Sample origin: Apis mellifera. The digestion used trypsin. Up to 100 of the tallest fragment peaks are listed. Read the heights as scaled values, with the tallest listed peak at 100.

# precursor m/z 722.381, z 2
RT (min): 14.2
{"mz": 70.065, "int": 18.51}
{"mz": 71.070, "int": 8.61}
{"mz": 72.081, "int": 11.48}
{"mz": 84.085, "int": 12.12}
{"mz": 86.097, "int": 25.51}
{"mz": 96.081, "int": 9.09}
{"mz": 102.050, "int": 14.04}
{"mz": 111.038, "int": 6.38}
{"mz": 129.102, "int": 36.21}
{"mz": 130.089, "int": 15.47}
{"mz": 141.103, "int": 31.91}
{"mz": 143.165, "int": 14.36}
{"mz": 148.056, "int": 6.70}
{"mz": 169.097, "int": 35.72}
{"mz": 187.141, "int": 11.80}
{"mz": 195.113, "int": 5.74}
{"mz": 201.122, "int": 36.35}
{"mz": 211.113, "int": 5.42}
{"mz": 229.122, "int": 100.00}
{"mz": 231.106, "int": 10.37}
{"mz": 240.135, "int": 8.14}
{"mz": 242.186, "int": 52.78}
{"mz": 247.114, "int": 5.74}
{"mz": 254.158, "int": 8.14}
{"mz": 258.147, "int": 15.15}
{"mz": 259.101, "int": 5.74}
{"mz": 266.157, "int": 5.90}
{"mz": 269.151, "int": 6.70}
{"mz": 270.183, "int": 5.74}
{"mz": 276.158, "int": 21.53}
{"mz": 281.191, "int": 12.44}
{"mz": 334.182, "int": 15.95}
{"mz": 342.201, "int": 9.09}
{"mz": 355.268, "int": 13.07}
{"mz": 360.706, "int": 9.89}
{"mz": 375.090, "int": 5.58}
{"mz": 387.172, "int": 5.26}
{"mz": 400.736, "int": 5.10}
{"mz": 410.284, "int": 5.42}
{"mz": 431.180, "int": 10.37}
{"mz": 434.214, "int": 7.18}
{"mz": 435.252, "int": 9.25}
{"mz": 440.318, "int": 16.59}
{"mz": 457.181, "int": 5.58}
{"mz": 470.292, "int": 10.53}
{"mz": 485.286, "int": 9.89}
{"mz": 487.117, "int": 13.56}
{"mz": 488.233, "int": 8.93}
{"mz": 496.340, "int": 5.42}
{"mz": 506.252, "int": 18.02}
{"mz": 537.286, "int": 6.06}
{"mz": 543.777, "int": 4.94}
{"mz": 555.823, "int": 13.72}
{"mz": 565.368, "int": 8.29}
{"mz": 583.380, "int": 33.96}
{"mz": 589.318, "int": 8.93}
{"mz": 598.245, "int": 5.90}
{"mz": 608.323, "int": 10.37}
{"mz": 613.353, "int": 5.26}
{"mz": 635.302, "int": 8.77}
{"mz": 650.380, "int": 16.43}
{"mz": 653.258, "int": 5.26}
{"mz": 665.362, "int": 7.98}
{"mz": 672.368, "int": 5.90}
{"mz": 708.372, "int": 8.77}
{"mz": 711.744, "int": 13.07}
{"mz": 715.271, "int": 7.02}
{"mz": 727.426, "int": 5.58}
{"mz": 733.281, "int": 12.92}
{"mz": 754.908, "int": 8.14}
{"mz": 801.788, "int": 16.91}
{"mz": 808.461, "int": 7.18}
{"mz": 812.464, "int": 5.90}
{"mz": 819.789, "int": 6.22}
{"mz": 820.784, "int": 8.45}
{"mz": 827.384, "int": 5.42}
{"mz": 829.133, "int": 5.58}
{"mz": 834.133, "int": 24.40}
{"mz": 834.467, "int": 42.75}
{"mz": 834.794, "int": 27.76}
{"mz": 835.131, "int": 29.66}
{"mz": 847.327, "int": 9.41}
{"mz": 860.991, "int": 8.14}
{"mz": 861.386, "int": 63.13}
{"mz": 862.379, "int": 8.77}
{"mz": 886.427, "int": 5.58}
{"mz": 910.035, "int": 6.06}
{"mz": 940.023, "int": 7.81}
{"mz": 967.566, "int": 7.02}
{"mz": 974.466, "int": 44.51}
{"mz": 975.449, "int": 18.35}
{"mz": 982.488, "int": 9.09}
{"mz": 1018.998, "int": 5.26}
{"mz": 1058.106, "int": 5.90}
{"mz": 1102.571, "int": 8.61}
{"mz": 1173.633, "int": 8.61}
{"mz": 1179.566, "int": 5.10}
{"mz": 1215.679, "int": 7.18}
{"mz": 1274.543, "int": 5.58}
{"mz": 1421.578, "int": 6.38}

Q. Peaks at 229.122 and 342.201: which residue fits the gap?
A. The residue matching the gap of 113.079 is leucine or isoleucine (L/I), residue mass 113.084.

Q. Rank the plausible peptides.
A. DILKLPEETEEK, 99%

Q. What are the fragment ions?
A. 276.16 y2 | 506.25 y4 | 635.30 y5 | 861.39 y7 | 431.18 y7(2+) | 974.47 y8 | 1102.57 y9 | 1215.68 y10 | 608.32 y10(2+) | 229.12 b2 | 342.20 b3 | 470.29 b4 | 583.38 b5 | 129.10 y1-18 | 130.09 y1-17 | 258.15 y2-18 | 387.17 y3-18 | 488.23 y4-18 | 211.11 b2-18 | 565.37 b5-18 | 201.12 a2 | 355.27 int. ILK | 715.27 int. PEETEE | 70.07 immonium P | 86.10 immonium L/I | 862.38 y7 iso1

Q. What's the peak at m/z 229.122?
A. m/z 229.122 is b2: the first 2 residues (DI), charge 1+.

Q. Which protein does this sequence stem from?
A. Probable serine/threonine-protein kinase kinX (LOC100577939, A0A7M7L4T7), residues 62 to 73.

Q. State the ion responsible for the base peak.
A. m/z 229.122 is b2: the first 2 residues (DI), charge 1+.